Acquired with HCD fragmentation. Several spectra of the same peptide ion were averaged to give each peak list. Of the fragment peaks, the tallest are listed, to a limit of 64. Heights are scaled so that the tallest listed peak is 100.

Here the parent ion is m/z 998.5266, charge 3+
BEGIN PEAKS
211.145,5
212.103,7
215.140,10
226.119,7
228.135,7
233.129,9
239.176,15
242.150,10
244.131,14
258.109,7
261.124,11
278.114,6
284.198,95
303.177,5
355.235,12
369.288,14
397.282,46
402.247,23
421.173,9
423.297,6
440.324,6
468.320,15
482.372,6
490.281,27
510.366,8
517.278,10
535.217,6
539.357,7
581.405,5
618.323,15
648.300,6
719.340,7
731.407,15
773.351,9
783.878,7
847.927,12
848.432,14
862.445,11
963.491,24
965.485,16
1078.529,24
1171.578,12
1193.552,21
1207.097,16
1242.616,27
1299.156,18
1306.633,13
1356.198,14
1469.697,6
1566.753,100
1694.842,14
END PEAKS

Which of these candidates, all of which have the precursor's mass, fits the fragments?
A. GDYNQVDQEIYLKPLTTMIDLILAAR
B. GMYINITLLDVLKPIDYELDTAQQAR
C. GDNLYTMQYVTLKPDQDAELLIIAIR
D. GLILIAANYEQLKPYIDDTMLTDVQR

D. The matched b and y ions number 2 for A, 0 for B, 0 for C and 23 for D.

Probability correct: 0.99
Assignments: 1566.753 is y13 | 284.198 is b3 | 397.282 is b4 | 1242.616 is y21^2+ | 1078.529 is y9 | 963.491 is y8 | 402.247 is y3 | 1193.552 is y10 | 1299.156 is y22^2+ | 1207.097 is y20^2+ | 618.323 is y5 | 731.407 is y6 | 369.288 is a4 | 1694.842 is y14 | 848.432 is y14^2+ isotope | 1306.633 is y11 | 1171.578 is y19^2+ | 847.927 is y14^2+ | 862.445 is y7 | 261.124 is internal PY | 215.140 is internal LT | 517.278 is y4 | 242.150 is internal QL | 233.129 is internal PY-CO | 421.173 is internal YEQ | 510.366 is b5 | 228.135 is internal VQ | 783.878 is y13^2+ | 258.109 is internal EQ | 1469.697 is y12 | 278.114 is internal NY | 535.217 is internal NYEQ | 482.372 is a5 | 581.405 is b6 | 303.177 is y2